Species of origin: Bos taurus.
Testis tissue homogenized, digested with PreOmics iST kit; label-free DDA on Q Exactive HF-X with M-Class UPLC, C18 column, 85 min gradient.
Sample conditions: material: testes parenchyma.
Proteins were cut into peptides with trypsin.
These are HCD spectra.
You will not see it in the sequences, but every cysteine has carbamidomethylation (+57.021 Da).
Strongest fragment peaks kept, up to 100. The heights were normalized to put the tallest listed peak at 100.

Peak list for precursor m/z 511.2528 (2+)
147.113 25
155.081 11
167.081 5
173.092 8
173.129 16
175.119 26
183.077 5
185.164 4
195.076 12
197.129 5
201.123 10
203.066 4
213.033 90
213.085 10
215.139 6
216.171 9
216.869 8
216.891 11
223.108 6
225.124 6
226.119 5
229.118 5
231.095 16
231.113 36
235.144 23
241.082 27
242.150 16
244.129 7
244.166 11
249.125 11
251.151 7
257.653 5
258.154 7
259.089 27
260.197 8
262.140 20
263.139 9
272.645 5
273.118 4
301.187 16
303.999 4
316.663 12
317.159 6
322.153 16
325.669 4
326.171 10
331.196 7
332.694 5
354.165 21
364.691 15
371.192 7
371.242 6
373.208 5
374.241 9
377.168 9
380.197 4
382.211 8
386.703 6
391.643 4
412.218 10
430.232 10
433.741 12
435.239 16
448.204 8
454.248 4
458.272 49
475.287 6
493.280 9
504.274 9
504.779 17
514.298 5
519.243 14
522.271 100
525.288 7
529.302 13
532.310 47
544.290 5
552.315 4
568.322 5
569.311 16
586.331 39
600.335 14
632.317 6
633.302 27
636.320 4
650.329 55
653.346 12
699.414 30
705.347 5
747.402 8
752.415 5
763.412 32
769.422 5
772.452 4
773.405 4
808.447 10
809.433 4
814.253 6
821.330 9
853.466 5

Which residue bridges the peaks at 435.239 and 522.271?
Difference 87.032, in line with serine (S) (residue mass 87.032).

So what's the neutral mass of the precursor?
The calculation (m/z − 1.00728) × 2 returns 1020.491 Da.

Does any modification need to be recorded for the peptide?
Yes, oxidation on M7.

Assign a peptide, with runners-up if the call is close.
EELQSLM[Oxidation]R
How sure: near certain

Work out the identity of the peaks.
522.271 y4; 650.329 y5; 458.272 y4-CH4SO; 586.331 y5-CH4SO; 763.412 y6; 699.414 y6-CH4SO; 633.302 y5-NH3; 241.082 b2-H2O; 175.119 y1; 354.165 b3-H2O; 231.095 a2; 322.153 y2; 435.239 y3; 316.663 y5-H2O^2+; 382.211 y6^2+; 258.154 y2-CH4SO; 371.192 int ELQ; 371.242 y3-CH4SO; 632.317 y5-H2O; 373.208 y6-H2O^2+; 325.669 y5^2+

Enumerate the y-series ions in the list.
y1, y2, y3, y4, y5 and y6.

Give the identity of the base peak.
Ion y4 is the peak at m/z 522.271: the last 4 residues (SLMR), charge 1+.